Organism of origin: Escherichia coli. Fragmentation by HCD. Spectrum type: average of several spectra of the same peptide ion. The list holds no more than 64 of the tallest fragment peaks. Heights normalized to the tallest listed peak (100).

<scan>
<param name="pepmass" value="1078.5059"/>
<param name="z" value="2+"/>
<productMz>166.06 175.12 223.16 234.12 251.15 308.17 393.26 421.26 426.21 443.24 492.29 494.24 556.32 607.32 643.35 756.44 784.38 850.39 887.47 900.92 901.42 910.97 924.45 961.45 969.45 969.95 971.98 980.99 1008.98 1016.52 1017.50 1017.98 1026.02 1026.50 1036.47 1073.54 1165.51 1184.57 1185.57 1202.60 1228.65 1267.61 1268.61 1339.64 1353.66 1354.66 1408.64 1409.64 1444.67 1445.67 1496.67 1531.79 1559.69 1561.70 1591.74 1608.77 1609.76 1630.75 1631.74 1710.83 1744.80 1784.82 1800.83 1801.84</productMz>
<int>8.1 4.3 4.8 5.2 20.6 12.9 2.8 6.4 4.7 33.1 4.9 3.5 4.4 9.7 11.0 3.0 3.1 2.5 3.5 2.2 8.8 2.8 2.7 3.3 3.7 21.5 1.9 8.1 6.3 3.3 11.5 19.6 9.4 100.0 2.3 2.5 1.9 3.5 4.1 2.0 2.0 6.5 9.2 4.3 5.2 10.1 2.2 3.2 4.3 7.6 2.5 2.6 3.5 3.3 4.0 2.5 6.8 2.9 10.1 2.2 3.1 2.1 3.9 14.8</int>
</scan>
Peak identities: 175.12 y1; 223.16 a2; 251.15 b2; 308.17 b3; 393.26 a4; 421.26 b4; 426.21 y4-NH3; 443.24 y4; 492.29 b5; 556.32 y5; 643.35 y6; 756.44 y7; 887.47 y8; 1016.52 y9; 1073.54 y10; 1184.57 y11-NH3; 1185.57 y11-NH3 iso1
Call: IHGLAD[Carbamidomethyl]CM[Carbamidomethyl]QGEMISLPGNR (tentative, 60%); or IHGLADCM[Carbamidomethyl]QGE[Carbamidomethyl]MISLPGNR (speculative, 20%); or IHGLADCM[Carbamidomethyl]QGEM[Carbamidomethyl]ISLPGNR (speculative, 20%)
Organism: Escherichia coli